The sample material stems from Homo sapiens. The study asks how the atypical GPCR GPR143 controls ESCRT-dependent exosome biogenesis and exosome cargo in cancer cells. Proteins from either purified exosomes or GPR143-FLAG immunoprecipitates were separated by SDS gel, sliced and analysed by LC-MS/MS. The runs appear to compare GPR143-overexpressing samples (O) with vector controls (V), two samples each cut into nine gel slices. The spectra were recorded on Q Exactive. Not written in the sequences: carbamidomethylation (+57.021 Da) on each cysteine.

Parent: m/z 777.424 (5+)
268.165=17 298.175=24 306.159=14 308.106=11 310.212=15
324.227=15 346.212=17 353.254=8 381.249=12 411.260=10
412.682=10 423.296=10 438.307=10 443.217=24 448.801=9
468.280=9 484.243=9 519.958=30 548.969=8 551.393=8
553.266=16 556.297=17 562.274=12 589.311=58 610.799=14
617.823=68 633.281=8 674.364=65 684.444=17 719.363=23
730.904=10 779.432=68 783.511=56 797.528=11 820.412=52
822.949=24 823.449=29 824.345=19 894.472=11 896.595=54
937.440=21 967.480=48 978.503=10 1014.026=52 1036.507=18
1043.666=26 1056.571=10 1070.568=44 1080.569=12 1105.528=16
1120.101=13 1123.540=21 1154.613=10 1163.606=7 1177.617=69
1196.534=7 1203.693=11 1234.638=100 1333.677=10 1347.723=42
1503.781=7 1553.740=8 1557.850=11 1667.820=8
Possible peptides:
1. VFVKPLVLFCPPEHYEALVSPILGPLFTYLHMR	very strong
PTMs: only the fixed ones; Molecular formula: C188H284N42O43S2; Share of listed intensity explained: 83%; Bond coverage: 22 of 32; Precursor neutral mass: 3882.084 Da
Peak labels: 1234.638 [y10], 1177.617 [y9], 779.432 [y13(2+)], 617.823 [y10(2+)], 674.364 [y11(2+)], 589.311 [y9(2+)], 783.511 [b7], 896.595 [b8], 1014.026 [b17(2+)], 820.412 [y6], 967.480 [y7], 1070.568 [b18(2+)], 1347.723 [y11], 519.958 [y13(3+)], 823.449 [b14-18(2+)], 1043.666 [b9], 443.217 [y3], 822.949 [y14(2+)], 298.175 [int(SPI)], 719.363 [y5], 268.165 [int(LGP)], 556.297 [y4], 346.212 [b3], 684.444 [b6], 324.227 [int(PIL)], 310.212 [int(PLV)], 306.159 [y2], 1120.101 [b19(2+)], 1080.569 [y8], 381.249 [int(PILG)], 308.106 [int(FC)], 1557.850 [y13], 1203.693 [b10], 730.904 [y12(2+)], 978.503 [b16(2+)], 438.307 [int(VKPL)], 1154.613 [b20-18(2+)], 411.260 [int(SPIL)], 423.296 [int(PLVL)], 448.801 [b8(2+)], 484.243 [y7(2+)], 548.969 [y14(3+)], 1163.606 [b20(2+)]